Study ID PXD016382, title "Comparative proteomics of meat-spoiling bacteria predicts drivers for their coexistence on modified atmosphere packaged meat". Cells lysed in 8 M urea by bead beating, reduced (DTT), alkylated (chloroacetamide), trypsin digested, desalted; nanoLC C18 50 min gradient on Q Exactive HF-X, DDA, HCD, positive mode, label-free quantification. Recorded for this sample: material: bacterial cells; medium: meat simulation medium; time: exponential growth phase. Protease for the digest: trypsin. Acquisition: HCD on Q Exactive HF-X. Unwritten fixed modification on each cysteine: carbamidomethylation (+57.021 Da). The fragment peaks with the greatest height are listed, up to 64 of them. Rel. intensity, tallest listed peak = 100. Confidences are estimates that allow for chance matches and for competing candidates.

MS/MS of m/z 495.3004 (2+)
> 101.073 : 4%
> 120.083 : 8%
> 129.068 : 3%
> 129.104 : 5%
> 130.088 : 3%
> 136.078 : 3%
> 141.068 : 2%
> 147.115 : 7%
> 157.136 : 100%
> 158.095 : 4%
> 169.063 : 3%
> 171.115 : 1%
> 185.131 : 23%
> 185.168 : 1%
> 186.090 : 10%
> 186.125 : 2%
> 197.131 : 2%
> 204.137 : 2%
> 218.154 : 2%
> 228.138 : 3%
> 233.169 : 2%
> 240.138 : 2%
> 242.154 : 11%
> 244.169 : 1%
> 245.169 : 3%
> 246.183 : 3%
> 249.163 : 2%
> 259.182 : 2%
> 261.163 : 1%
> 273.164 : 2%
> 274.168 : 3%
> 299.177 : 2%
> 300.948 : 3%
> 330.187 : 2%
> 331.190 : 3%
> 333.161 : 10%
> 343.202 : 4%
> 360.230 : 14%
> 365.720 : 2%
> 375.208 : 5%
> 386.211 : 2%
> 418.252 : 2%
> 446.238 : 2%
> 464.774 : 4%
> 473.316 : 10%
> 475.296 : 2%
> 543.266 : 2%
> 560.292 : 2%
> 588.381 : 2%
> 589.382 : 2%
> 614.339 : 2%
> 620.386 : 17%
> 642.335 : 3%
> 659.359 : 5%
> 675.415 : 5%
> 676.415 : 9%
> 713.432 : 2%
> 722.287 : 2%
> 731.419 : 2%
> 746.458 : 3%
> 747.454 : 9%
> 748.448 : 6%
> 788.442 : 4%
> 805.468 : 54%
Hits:
  AIGQFINVK (confidence 99%)
PTMs: none | Error: +15.8 ppm | Cleavages seen: 7 of 8 | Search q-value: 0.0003 | Neutral mass: 988.586 Da | Residues the ladder does not order: A1-I2
Interpreted peaks: 157.136: a2; 805.468: y7; 185.131: b2; 620.386: y5; 360.230: y3; 242.154: b3; 333.161: internal GQF; 186.090: internal GQ; 473.316: y4; 120.083: imm F; 147.115: y1; 748.448: y6; 375.208: internal FIN; 129.104: y1-H2O; 788.442: y7-NH3; 101.073: imm Q; 343.202: y3-NH3; 158.095: internal GQ-CO; 130.088: y1-NH3; 246.183: y2; 228.138: internal IN; 731.419: y6-NH3; 299.177: internal IGQ; 233.169: internal FI-CO; 261.163: internal FI; 171.115: internal IG